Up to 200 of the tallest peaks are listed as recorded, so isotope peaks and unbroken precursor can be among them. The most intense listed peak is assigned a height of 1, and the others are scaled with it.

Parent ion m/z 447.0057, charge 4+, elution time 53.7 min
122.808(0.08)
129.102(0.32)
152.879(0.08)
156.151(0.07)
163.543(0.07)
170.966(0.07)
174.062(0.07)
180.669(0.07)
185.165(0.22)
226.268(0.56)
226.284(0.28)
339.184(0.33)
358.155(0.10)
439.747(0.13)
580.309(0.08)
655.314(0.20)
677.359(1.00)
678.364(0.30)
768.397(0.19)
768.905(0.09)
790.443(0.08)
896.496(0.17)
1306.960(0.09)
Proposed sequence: VLTRPNADKLPEIYR
Match probability: 60%
Other possibilities: something unlisted (40%)
Precursor neutral mass: 1783.994 Da
Ions assigned: a2 at 185.17, y5^2 at 339.18, y4 at 580.31, y5 at 677.36, y5 iso1 at 678.36, y6 at 790.44

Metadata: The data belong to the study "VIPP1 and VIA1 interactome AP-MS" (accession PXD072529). Organisms in this study: Synechocystis sp. PCC 6803 and Chlamydomonas reinhardtii. The sample: extract: co-immunoprecipitation eluate, in-gel trypsin digest. The digesting enzyme was trypsin. Dissociation method: HCD.